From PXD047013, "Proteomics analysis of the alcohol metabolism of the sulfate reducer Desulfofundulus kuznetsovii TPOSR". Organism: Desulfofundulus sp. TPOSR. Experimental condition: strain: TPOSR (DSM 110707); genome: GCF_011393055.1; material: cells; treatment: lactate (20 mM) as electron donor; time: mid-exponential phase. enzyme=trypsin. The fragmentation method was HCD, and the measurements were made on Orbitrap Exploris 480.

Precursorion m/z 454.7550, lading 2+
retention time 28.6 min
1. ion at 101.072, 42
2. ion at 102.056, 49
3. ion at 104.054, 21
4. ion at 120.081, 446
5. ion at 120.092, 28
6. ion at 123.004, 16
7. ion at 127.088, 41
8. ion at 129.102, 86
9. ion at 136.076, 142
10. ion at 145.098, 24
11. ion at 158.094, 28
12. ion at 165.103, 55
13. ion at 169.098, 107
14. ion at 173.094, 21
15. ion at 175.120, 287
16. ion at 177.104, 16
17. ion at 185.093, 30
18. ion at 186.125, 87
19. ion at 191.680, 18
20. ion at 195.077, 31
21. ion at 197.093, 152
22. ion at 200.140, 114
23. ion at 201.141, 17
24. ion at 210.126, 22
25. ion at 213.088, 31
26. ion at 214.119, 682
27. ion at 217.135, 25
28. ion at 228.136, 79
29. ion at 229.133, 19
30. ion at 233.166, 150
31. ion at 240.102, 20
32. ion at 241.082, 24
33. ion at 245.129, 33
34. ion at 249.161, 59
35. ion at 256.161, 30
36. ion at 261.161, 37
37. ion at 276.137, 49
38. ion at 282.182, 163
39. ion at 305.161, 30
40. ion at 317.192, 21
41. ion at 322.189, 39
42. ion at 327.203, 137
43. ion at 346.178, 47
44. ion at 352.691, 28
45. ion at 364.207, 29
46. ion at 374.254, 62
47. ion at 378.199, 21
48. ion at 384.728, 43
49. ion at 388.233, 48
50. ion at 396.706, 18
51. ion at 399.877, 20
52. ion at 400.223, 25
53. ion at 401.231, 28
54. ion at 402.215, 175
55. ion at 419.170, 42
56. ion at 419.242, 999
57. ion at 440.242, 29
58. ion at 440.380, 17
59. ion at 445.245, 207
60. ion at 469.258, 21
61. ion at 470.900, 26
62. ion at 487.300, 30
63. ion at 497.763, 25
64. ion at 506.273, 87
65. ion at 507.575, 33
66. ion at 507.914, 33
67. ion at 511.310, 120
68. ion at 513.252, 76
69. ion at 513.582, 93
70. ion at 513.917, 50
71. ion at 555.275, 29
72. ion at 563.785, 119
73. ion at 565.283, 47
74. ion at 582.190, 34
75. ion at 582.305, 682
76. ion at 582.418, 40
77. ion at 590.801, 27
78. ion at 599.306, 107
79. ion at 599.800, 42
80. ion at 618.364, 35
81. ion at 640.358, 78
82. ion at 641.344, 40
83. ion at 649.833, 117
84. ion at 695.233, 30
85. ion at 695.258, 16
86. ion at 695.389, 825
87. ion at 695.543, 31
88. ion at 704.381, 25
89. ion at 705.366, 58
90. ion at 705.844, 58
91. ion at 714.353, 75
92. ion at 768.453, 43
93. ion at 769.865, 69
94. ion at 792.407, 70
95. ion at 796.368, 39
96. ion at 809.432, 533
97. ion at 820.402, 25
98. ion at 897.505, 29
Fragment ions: 175.120 y(1), 322.189 y(2), 419.242 y(3), 582.305 y(4), 695.389 y(5), 809.432 y(6), 214.119 b(2), 327.203 b(3), 158.094 y(1)-NH3, 305.161 y(2)-NH3, 401.231 y(3)-H2O, 402.215 y(3)-NH3, 565.283 y(4)-NH3, 792.407 y(6)-NH3, 396.706 y(6)-NH3++, 197.093 b(2)-NH3, 186.125 a(2), 200.140 NL-CO internal, 217.135 PF-CO internal, 228.136 NL internal, 245.129 PF internal, 120.081 immonium F, 136.076 immonium Y, 201.141 NL-CO internal 13C
Call: VNLYPFR
Conf.: 99%
Modifications: none | Mass error: +4.2 ppm | Share of listed intensity explained: 61% | Backbone bonds with an ion: 6 of 6 | Specificity: one end was not made by the enzyme | Stretches of unproven order: none